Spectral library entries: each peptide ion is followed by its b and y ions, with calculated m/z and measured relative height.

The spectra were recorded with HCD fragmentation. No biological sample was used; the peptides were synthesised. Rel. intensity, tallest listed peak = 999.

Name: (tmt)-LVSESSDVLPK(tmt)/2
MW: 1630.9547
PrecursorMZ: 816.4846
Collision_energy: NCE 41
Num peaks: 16
343.254 619 b1
376.276 220 y1
442.323 300 b2
473.328 999 y2
529.355 150 b3
586.413 110 y3
658.397 170 b4
685.481 40 y4
745.429 70 b5
800.508 10 y5
832.461 40 b6
947.488 679 b7
974.572 10 y7
1046.557 130 b8
1159.641 50 b9
1190.647 10 y9

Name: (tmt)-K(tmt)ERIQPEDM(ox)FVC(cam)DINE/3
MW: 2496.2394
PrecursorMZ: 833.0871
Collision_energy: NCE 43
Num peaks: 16
148.060 70 y1
262.103 120 y2
358.739 20 b2 2+
436.790 70 b3 2+
493.332 30 b4 2+
557.361 110 b5 2+
587.428 50 b1
605.887 10 b6 2+
670.409 100 b7 2+
716.471 40 b2
727.922 999 b8 2+
801.440 110 b9 2+
872.572 10 b3
874.974 20 b10 2+
1113.714 20 b5
1454.837 20 b8

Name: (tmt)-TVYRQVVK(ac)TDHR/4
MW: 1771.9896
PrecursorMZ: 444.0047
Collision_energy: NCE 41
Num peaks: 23
156.593 80 y2 2+
175.119 430 y1
214.106 10 y3 2+
264.630 20 y4 2+
312.178 999 y2
331.218 160 b1
349.683 10 y5 2+
375.229 480 b4 2+
427.205 90 y3
430.286 180 b2
439.258 490 b5 2+
488.793 330 b6 2+
528.253 160 y4
538.327 150 b7 2+
593.350 70 b3
623.379 20 b8 2+
698.358 80 y5
731.417 30 b10 2+
749.451 30 b4
797.426 10 y6
877.509 10 b5
976.578 10 b6
1075.646 20 b7

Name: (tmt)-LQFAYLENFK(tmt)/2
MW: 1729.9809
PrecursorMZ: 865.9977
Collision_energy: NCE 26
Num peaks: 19
343.254 999 b1
376.276 509 y1
471.313 699 b2
523.344 300 y2
618.381 460 b3
637.387 789 y3
689.418 729 b4
694.874 90 y9 2+
766.430 589 y4
852.482 679 b5
879.514 629 y5
965.566 480 b6
1042.577 639 y6
1094.608 539 b7
1113.614 529 y7
1208.651 220 b8
1260.683 470 y8
1355.720 280 b9
1388.741 649 y9

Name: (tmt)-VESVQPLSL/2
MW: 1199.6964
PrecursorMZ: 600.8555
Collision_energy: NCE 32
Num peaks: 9
132.102 30 y1
219.134 140 y2
329.239 30 b1
429.271 150 y4
458.281 40 b2
545.313 130 b3
644.382 320 b4
772.440 999 b5
982.577 80 b7

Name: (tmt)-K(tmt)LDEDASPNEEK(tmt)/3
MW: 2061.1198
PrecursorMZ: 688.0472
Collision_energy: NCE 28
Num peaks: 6
408.273 749 b3 2+
423.232 749 y5 2+
530.308 999 b5 2+
565.827 250 b6 2+
609.343 999 b7 2+
845.457 500 y5

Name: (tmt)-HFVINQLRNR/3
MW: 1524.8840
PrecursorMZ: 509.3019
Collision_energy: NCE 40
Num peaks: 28
175.119 819 y1
184.118 120 b1 2+
223.135 30 y3 2+
257.652 160 b2 2+
279.677 50 y4 2+
289.162 150 y2
307.187 90 b3 2+
343.706 20 y5 2+
363.729 50 b4 2+
367.229 909 b1
445.263 20 y3
457.270 80 y7 2+
484.779 60 b6 2+
506.804 80 y8 2+
514.298 999 b2
541.321 210 b7 2+
558.347 60 y4
580.338 320 y9 2+
613.366 639 b3
619.372 80 b8 2+
676.393 110 b9 2+
686.406 290 y5
726.450 100 b4
800.449 110 y6
840.493 110 b5
913.533 90 y7
1012.601 70 y8
1159.669 80 y9

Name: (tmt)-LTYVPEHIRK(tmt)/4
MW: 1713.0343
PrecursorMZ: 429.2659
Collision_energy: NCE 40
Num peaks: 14
266.692 10 y2 2+
323.234 20 y3 2+
336.877 20 y6 3+
343.254 490 b1
369.899 20 y7 3+
376.276 260 y1
391.764 250 y4 2+
444.302 959 b2
456.285 190 y5 2+
504.811 999 y6 2+
532.377 20 y2
554.345 30 y7 2+
607.365 490 b3
706.434 20 b4

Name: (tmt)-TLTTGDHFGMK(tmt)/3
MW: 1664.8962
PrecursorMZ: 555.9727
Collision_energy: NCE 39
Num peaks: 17
331.218 110 b1
376.276 300 y1
424.736 90 y5 2+
444.302 130 b2
478.256 320 b7 2+
482.250 20 y6 2+
507.316 160 y2
545.350 140 b3
551.790 30 b8 2+
564.338 999 y3
580.301 90 b9 2+
646.397 60 b4
703.419 80 b5
711.406 500 y4
818.446 939 b6
848.465 20 y5
955.505 30 b7

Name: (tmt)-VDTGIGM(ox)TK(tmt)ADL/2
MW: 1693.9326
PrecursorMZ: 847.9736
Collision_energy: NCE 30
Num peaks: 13
329.239 357 b1
444.266 856 b2
545.313 143 b3
602.335 214 b4
675.424 285 y4
689.394 214 b9 2+
715.419 285 b5
724.913 143 b10 2+
772.440 143 b6
776.472 143 y5
782.426 999 b11 2+
980.528 143 y7
1251.682 143 y10

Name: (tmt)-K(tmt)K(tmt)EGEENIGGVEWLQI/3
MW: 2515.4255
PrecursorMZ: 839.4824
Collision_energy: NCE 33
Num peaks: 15
260.160 90 y2
373.245 20 y3
537.368 20 b3 2+
630.400 30 b5 2+
694.921 40 b6 2+
751.943 100 b7 2+
808.485 130 b8 2+
836.995 80 b9 2+
865.506 210 b10 2+
915.040 250 b11 2+
979.562 999 b12 2+
1014.562 10 y9
1072.601 280 b13 2+
1129.143 140 b14 2+
1193.173 10 b15 2+

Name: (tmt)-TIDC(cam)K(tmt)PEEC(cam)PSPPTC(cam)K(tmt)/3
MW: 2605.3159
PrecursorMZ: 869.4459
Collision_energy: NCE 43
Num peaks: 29
268.657 20 y2 2+
319.181 30 y3 2+
331.218 689 b1
367.707 230 y4 2+
376.276 519 y1
416.233 360 y5 2+
444.302 250 b2
536.306 490 y2
538.812 250 b5 2+
559.329 889 b3
587.339 30 b6 2+
637.354 330 y3
651.860 200 b7 2+
716.381 250 b8 2+
719.360 140 b4
734.407 679 y4
796.397 130 b9 2+
831.460 999 y5
844.923 20 b10 2+
888.439 30 b11 2+
918.492 140 y6
944.489 10 y12 2+
1015.544 120 y7
1076.617 60 b5
1175.575 40 y8
1302.713 20 b7
1304.618 10 y9
1431.755 10 b8
1530.713 20 y11

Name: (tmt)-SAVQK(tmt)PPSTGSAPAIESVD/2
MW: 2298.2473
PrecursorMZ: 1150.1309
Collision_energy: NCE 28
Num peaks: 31
233.113 20 y2
317.202 60 b1
320.145 20 y3
388.239 100 b2
449.188 40 y4
487.308 190 b3
562.272 40 y5
615.366 170 b4
677.908 70 b9 2+
706.419 40 b10 2+
730.362 480 y7
749.935 140 b11 2+
785.454 739 b12 2+
801.399 70 y8
833.980 70 b13 2+
869.499 579 b14 2+
926.041 749 b15 2+
945.452 30 y10
972.624 999 b5
990.562 719 b16 2+
1034.078 490 b17 2+
1046.500 10 y11
1083.612 340 b18 2+
1230.585 20 y13
1253.762 40 b8
1327.638 390 y14
1354.809 60 b9
1411.831 30 b10
1498.863 50 b11
1569.900 190 b12
1684.896 20 y15